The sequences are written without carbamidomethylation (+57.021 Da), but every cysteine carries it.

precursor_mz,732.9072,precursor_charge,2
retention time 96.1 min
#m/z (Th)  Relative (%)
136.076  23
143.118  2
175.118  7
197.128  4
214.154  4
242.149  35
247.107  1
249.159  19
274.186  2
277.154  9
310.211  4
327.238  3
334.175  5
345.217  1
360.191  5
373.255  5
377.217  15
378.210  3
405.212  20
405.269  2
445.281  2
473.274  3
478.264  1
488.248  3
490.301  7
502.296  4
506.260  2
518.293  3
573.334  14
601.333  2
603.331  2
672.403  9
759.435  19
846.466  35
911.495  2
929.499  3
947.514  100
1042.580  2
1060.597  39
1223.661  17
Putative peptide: AGIYITSSVAEVVR (confident)
Mods: none | Elemental formula: C65H109N17O21 | Calculated mass: 1463.7984 Da | Precursor error: +1.0 ppm | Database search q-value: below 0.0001 | From protein: Uncharacterized protein (BATR1942_03655, A0ABM5LV06) | Location: 594-607 | Taxon: Bacillus atrophaeus | Measured neutral mass: 1463.800 Da
Assigned peaks: 947.514 y9, 1060.597 y10, 846.466 y8, 242.149 b3, 136.076 Y immonium, 405.212 b4, 249.159 internal IY-CO, 759.435 y7, 1223.661 y11, 377.217 a4, 573.334 y5, 672.403 y6, 277.154 internal IY, 490.301 a5, 175.118 y1, 334.175 internal GIY, 373.255 y3, 214.154 a3, 502.296 y4, 929.499 y9-H2O, 518.293 b5, 274.186 y2, 603.331 y11-H2O++, 601.333 b6-H2O, 1042.580 y10-H2O

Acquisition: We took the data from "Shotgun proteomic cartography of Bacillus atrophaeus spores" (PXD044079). The analysed material came from Bacillus atrophaeus ATCC 9372. The sample: strain: ATCC 9372; material: spores; extract: SDS-PAGE single band, trypsin digest. Cleavage enzyme: trypsin. Spectra were acquired on Q Exactive HF.